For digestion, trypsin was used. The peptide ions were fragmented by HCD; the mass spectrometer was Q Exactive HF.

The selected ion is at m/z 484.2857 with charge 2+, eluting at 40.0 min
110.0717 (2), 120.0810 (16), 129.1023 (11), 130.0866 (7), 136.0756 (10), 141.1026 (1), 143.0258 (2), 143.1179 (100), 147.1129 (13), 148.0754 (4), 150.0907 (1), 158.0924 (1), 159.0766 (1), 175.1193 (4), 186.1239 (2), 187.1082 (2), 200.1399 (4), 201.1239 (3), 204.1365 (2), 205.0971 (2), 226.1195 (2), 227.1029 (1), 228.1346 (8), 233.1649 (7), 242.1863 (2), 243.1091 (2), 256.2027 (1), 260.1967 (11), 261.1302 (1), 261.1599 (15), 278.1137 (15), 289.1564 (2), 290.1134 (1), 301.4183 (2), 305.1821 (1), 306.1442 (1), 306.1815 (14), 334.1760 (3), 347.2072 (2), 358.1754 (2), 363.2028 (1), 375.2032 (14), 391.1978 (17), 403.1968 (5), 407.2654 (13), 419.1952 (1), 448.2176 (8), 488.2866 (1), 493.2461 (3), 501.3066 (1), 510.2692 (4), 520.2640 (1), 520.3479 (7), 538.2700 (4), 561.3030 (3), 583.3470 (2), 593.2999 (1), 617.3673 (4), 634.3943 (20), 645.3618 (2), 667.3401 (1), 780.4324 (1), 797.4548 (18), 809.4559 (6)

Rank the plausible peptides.
[+57.0215]-LYNLFLK (good)

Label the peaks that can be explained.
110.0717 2 ?
120.0810 16 imm. F
129.1023 11 y1-H2O
130.0866 7 y1-NH3
136.0756 10 imm. Y
141.1026 1 ?
143.0258 2 ?
143.1179 100 a1
147.1129 13 y1
148.0754 4 ?
150.0907 1 ?
158.0924 1 ?
159.0766 1 ?
175.1193 4 ?
186.1239 2 ?
187.1082 2 ?
200.1399 4 NL-CO internal
201.1239 3 ?
204.1365 2 ?
205.0971 2 ?
226.1195 2 ?
227.1029 1 ?
228.1346 8 NL internal
233.1649 7 LF-CO internal
242.1863 2 y2-H2O
243.1091 2 ?
256.2027 1 ?
260.1967 11 y2
261.1302 1 ?
261.1599 15 LF internal
278.1137 15 YN internal
289.1564 2 ?
290.1134 1 ?
301.4183 2 ?
305.1821 1 ?
306.1442 1 ?
306.1815 14 a2
334.1760 3 b2
347.2072 2 ?
358.1754 2 ?
363.2028 1 ?
375.2032 14 NLF internal
391.1978 17 YNL internal
403.1968 5 ?
407.2654 13 y3
419.1952 1 ?
448.2176 8 b3
488.2866 1 NLFL internal
493.2461 3 ?
501.3066 1 ?
510.2692 4 ?
520.2640 1 ?
520.3479 7 y4
538.2700 4 ?
561.3030 3 b4
583.3470 2 ?
593.2999 1 ?
617.3673 4 y5-NH3
634.3943 20 y5
645.3618 2 ?
667.3401 1 ?
780.4324 1 y6-NH3
797.4548 18 y6
809.4559 6 ?